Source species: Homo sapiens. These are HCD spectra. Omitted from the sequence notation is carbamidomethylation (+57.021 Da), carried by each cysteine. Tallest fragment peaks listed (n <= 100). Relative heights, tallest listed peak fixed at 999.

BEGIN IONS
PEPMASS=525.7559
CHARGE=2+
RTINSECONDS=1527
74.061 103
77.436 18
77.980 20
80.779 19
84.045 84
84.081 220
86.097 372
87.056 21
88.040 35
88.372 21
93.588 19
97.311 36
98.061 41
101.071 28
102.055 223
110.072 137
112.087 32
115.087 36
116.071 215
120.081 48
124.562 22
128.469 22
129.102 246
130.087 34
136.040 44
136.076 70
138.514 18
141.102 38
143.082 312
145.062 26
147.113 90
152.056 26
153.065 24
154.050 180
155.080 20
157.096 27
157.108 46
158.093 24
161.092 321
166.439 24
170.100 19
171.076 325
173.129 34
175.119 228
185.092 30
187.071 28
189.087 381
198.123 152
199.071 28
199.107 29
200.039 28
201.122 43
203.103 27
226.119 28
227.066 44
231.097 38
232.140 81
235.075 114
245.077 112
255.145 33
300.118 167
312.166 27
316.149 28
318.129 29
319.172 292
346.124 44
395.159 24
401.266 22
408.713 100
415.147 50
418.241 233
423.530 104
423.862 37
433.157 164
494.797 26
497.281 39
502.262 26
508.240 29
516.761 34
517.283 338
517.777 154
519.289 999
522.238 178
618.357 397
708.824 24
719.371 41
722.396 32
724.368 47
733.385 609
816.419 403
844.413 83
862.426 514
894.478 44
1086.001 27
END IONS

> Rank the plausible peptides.
STEDVTVSGR, 0.99

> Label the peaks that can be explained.
imm. T 74.06, imm. E-H2O 84.05, imm. D 88.04, imm. E 102.06, imm. R-NH3 112.09, internal SG 145.06, y(1)-H2O 157.11, y(1)-NH3 158.09, a(2) 161.09, b(2)-H2O 171.08, internal VT-CO 173.13, y(1) 175.12, b(2) 189.09, internal VT 201.12, internal TE-CO 203.10, internal ED-H2O 227.07, internal TE 231.10, y(2) 232.14, internal ED 245.08, b(3)-H2O 300.12, internal DVT 316.15, b(3) 318.13, y(3) 319.17, internal TED 346.12, b(4)-H2O 415.15, y(4) 418.24, b(4) 433.16, y(5)-NH3 502.26, y(5) 519.29, y(6) 618.36, y(7) 733.39, y(8)-H2O 844.41, y(8) 862.43

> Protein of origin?
Chloride intracellular channel protein 6 (CLIC6, Q96NY7), residues 619 to 628.

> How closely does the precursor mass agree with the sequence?
Taking 525.7567 as the calculated m/z, the error equals -1.6 ppm.